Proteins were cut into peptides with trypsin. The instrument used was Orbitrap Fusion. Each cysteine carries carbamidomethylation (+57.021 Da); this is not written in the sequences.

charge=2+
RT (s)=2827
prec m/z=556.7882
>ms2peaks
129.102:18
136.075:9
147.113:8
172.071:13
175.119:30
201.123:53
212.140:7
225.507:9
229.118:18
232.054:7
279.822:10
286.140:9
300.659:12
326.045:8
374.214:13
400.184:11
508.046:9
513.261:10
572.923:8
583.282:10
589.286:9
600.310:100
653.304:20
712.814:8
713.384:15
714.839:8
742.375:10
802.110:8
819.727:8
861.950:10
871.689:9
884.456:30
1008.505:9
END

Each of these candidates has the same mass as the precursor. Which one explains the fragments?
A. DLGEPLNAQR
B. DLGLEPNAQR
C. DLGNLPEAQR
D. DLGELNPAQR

C, sequence DLGNLPEAQR. Matched b and y ions by option: 5 for A, 5 for B, 10 for C and 5 for D.

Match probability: 99%
Assignments:
175.12 → y1
374.21 → y3
600.31 → y5
300.66 → y5^2+
713.38 → y6
884.46 → y8
229.12 → b2
286.14 → b3
400.18 → b4
513.26 → b5
583.28 → y5-17
201.12 → a2
172.07 → GN internal